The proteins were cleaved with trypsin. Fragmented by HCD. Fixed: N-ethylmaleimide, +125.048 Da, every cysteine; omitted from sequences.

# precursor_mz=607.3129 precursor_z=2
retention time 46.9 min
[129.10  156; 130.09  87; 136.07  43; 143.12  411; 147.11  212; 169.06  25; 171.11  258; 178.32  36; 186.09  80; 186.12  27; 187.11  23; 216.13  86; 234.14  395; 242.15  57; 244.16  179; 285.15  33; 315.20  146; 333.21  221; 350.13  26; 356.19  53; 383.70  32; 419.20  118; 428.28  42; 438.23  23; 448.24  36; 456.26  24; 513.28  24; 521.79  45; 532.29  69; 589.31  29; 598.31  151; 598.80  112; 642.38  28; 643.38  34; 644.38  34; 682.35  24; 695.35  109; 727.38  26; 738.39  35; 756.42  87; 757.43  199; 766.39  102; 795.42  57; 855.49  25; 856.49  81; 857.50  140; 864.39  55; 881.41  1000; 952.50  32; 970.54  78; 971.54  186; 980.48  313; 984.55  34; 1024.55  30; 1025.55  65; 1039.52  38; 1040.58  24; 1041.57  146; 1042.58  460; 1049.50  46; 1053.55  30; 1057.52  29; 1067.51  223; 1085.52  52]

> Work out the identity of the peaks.
- 147.11: y1 +K
- 234.14: y2 +S
- 333.21: y3 +V
- 448.24: y4 +D
- 682.35: y6 +YA
- 795.42: y7 +I
- 1057.52: y9 +FD
- 419.20: b3 +RFD
- 532.29: b4 +I
- 695.35: b5 +Y
- 766.39: b6 +A
- 383.70: b6^2
- 881.41: b7 +D
- 980.48: b8 +V
- 1067.51: b9 +S
- 129.10: y1-18
- 130.09: y1-17
- 216.13: y2-18
- 315.20: y3-18
- 864.39: b7-17
- 1049.50: b9-18
- 738.39: a6
- 1039.52: a9
- 598.31: prec-18^2
- 598.80: prec-17^2
- 187.11: internal VS
- 350.13: internal YAD
- 136.07: Imm-Y

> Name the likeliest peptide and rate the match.
1. RFDIYADVSK [0.99]
Likely also present: AVANVNDVIAPK [z=2] - b2 171.11, b3 242.15, y2 244.16, b4 356.19, y4 428.28, y6 642.38, y7 756.42, y8 855.49, y10 1040.58